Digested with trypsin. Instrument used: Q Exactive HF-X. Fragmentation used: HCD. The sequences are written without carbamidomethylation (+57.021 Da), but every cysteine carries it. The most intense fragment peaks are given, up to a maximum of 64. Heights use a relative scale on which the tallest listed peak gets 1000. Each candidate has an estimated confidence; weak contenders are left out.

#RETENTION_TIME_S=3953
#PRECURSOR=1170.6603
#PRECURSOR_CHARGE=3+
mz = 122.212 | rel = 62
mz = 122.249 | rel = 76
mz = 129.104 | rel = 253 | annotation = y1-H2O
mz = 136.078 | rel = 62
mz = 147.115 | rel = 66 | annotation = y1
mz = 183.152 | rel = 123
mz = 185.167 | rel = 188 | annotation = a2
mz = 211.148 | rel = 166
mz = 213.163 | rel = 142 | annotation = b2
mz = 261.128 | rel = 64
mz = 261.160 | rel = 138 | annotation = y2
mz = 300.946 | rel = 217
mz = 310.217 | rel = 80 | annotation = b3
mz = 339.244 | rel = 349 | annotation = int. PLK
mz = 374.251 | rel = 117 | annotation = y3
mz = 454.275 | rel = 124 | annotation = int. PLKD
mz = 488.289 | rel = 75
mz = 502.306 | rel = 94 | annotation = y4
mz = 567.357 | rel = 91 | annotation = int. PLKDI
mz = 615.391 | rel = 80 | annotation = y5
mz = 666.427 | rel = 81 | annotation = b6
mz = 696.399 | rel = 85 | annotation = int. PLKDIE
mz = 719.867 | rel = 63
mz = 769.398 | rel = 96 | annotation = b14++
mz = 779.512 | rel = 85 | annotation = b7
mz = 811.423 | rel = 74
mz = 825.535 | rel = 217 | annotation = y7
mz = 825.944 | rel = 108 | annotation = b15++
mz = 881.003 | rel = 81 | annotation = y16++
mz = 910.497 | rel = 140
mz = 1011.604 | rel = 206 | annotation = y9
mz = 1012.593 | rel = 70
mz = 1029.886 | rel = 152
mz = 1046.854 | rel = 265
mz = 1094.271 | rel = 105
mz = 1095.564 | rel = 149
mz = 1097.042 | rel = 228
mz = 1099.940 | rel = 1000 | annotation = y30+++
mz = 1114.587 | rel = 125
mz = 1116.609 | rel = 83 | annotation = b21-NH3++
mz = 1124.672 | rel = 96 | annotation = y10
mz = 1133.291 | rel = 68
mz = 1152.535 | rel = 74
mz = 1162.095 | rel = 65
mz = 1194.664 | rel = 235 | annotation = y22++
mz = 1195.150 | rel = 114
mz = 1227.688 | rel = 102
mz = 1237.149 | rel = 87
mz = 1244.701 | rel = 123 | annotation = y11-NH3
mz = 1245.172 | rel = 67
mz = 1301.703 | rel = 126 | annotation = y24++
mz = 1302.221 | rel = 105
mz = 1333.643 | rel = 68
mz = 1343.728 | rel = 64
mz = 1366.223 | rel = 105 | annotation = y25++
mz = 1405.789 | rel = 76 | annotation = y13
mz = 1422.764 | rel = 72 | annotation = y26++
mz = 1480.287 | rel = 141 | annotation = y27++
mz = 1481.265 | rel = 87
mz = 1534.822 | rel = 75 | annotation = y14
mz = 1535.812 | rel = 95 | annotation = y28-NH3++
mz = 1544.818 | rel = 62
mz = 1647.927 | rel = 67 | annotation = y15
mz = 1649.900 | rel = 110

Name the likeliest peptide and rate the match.
IVPLKDIEDVADDNLVIIESGHLGEPILQLNK - 0.99